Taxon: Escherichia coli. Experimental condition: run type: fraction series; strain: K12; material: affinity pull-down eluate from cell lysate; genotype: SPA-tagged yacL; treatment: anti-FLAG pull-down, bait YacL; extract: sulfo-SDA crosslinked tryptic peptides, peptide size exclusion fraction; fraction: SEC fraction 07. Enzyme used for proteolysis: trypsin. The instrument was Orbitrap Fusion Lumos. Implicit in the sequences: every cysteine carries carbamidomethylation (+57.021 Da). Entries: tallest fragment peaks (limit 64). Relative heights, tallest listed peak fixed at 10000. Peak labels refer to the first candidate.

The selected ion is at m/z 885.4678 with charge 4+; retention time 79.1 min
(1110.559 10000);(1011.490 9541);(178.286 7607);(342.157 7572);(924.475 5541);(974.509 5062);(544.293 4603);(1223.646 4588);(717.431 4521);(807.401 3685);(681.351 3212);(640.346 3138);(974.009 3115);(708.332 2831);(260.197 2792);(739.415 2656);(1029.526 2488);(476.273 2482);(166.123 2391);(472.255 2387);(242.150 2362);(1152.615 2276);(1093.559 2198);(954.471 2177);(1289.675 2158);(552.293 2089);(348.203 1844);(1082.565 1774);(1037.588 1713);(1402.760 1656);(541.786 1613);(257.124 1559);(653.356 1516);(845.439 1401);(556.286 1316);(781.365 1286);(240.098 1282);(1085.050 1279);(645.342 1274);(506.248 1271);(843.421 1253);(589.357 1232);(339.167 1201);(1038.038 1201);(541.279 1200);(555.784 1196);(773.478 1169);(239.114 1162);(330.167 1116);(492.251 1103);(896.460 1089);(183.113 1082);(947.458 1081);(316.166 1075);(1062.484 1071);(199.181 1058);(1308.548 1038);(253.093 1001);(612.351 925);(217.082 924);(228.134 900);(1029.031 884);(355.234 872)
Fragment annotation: y2 at 260.197, y4 at 476.273, y5 at 589.357, y7 at 773.478, y9 at 1037.588, y10 at 1152.615, y11 at 1289.675, y11++ at 645.342, y12 at 1402.760, y15++ at 845.439, y17++ at 924.475, y18++ at 974.009, y19++ at 1038.038, b6 at 708.332, b7 at 807.401, b8 at 954.471, b9 at 1011.490, b9++ at 506.248, b10 at 1110.559, b10++ at 555.784, b11 at 1223.646, y19-H2O++ at 1029.031, y19-NH3++ at 1029.526, y20-NH3++ at 1093.559, a10 at 1082.565, int. SE at 217.082, int. QV at 228.134, int. LQ at 242.150, int. DH at 253.093, int. QQ at 257.124, int. ISE at 330.167, int. LLQ at 355.234, b10++ isotope at 556.286, y18++ isotope at 974.509
Assignment: VLDHQDVFGVLLQQVGTTGEIHDYTALISELK
Confidence in the match: 0.99
Modifications: none | Elemental formula: C159H252N40O51 | Theoretical neutral mass: 3537.8355 Da | Explained intensity: 58% | Backbone bonds with an ion: 18 of 31 | Protein's organism: Escherichia coli | Neutral mass: 3537.842 Da